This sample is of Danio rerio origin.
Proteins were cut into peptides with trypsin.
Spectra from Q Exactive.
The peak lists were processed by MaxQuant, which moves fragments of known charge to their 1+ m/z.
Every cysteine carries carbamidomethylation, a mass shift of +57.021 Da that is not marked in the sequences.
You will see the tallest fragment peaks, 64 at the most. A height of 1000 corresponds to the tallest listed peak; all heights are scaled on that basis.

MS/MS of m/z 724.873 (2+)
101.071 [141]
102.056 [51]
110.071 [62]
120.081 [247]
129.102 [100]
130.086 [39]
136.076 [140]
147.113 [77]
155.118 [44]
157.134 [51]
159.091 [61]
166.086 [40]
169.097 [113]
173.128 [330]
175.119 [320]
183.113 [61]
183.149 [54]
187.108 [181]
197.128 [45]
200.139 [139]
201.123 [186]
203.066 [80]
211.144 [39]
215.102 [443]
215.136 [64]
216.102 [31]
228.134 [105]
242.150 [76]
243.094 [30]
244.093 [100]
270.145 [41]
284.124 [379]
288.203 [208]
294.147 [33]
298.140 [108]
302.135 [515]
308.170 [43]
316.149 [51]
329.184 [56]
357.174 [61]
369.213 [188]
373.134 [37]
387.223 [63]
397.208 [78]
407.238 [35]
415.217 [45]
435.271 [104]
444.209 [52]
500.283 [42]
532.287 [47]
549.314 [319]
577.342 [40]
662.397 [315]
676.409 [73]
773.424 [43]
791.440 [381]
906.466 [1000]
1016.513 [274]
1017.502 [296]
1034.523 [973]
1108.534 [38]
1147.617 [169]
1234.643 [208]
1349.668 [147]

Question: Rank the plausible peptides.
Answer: VDSLQDEINFLR (secure)

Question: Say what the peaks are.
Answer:
101.071  immonium Q
102.056  immonium E
120.081  immonium F
173.128  int SL-CO
175.119  y1
183.113  int SL-H2O
187.108  a2
200.139  int IN-CO
201.123  int SL
203.066  int DS
215.102  b2
228.134  int IN
242.150  int LQ
244.093  int QD
284.124  b3-H2O
288.203  y2
298.140  int DSL-H2O
302.135  b3
316.149  int DSL
329.184  int SLQ
357.174  int LQD
373.134  int QDE
387.223  y6-H2O²⁺
397.208  b4-H2O
415.217  b4
435.271  y3
444.209  int DSLQ
532.287  y4-NH3
549.314  y4
662.397  y5
773.424  y6-H2O
791.440  y6
906.466  y7
1016.513  y8-H2O
1017.502  y8-NH3
1034.523  y8
1147.617  y9
1234.643  y10
1349.668  y11